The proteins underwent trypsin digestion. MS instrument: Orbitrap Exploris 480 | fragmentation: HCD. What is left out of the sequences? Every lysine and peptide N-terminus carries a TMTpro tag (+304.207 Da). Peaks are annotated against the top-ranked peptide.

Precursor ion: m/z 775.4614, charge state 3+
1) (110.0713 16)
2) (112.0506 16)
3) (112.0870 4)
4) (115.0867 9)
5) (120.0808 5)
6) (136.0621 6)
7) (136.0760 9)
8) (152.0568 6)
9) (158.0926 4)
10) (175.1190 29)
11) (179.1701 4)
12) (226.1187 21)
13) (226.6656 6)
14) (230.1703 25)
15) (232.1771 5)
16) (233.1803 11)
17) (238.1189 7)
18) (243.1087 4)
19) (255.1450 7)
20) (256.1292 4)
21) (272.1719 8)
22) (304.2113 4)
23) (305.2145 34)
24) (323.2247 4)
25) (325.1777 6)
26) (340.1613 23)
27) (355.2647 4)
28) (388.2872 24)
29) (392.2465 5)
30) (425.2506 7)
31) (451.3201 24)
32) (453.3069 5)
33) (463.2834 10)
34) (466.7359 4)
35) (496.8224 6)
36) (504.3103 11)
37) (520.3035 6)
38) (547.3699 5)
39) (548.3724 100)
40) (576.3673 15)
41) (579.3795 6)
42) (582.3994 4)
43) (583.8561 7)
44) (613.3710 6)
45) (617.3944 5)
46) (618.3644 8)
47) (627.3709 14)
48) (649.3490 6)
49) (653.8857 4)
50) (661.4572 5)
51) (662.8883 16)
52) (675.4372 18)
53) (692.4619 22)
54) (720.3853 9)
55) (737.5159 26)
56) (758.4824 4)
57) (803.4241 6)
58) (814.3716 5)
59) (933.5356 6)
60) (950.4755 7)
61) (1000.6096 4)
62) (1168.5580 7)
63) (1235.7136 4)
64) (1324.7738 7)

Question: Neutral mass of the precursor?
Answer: The value is 2323.362 Da, the product of (m/z − 1.00728) and 3.

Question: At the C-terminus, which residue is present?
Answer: K = lysine.

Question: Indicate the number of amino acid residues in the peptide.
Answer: Peptide length = 14 residues.

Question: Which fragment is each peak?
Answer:
y1 +K: 451.32
y2 +P: 548.37
y3 +I: 661.46
y6 +PQN: 1000.61
b1 +K: 737.52
b3 2+ +PA: 453.31
b4 2+ +S: 496.82
b6 2+ +SS: 583.86
b7 2+ +S: 627.37
b8 +A: 1324.77
b8 2+: 662.89
b7-H2O: 1235.71
b7-H2O 2+: 618.36
b8-H2O 2+: 653.89
internal PAS-H2O: 238.12
internal PAS: 256.13
internal PQN: 340.16
whole tag: 305.21

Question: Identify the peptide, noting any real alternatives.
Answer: KPASSSSAPQNIPK (confidence 99%)